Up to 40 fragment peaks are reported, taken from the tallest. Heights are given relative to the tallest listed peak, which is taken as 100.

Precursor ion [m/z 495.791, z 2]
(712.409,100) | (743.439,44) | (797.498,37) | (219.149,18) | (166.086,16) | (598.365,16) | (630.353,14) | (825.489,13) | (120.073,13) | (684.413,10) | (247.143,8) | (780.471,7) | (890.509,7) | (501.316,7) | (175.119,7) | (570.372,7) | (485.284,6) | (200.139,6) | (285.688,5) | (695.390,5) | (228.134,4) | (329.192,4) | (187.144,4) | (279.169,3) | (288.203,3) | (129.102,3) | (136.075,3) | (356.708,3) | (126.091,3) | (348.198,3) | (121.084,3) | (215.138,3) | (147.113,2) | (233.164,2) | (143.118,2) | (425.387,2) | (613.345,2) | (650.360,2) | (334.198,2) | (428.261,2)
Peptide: ATRVGINIF
Confidence in the match: 0.99
Not ruled out: none close
Modifications: none
Theoretical neutral mass: 989.5658 Da
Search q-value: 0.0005
Protein: Avidin (AVD, P02701)
Species: Gallus gallus
Measured neutral mass: 989.567 Da
Peptide ends: one end was not made by the enzyme
Peak annotations: b7 at 712.41, a8 at 797.50, y1 at 166.09, b6 at 598.37, b8 at 825.49, a7 at 684.41, a6 at 570.37, b5 at 485.28, internal-IN-CO at 200.14, internal-IN at 228.13, b3 at 329.19, y2 at 279.17, b7^2 at 356.71, b7-NH3^2 at 348.20, b4 at 428.26

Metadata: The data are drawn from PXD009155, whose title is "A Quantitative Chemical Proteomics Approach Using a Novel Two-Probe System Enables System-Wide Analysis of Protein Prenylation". Species listed for the study: Homo sapiens and Mus musculus. Digestion enzyme: trypsin. Source instrument: Q Exactive.